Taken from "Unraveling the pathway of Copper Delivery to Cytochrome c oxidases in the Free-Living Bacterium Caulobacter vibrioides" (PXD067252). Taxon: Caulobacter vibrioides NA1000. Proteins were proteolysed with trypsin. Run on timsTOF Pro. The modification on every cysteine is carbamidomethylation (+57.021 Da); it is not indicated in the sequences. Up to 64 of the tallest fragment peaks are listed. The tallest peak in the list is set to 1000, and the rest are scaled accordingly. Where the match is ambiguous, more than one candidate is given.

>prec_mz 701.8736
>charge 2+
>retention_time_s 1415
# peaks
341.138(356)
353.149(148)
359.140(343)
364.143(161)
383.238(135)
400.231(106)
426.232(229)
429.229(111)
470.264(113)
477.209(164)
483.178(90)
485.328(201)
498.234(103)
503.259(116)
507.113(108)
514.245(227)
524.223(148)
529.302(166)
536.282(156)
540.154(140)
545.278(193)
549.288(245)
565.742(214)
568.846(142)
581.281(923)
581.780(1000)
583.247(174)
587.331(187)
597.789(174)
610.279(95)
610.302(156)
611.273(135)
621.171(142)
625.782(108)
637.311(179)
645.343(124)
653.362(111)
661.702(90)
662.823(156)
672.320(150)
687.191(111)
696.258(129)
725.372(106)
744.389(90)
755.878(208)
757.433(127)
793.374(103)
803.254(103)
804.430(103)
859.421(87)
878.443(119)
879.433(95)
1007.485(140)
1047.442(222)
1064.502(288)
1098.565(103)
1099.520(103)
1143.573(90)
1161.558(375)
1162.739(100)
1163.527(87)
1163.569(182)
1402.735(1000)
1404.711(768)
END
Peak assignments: {"y8": 878.44, "y9 +E": 1007.49, "y10 +G": 1064.50, "y11 +P": 1161.56, "y11^2+": 581.28, "precursor": 1402.74, "y11^2+ M+1": 581.78}
Putative peptide: LKPGEGLVGETM[Oxidation]R
How sure: good, 90%
Modified residues: oxidation on M12; Formula: C59H103N17O20S; Calculated monoisotopic mass: 1401.7286 Da; Precursor error: +2.9 ppm; Matched intensity: 30%; Cleavages seen: 4 of 12; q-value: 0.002; Source protein: phosphoenolpyruvate--protein phosphotransferase (ptsP, A0A0H3C823); Protein positions: 77-89; Precursor neutral mass: 1401.733 Da; Order taken from the database: L1-K2, G6-R13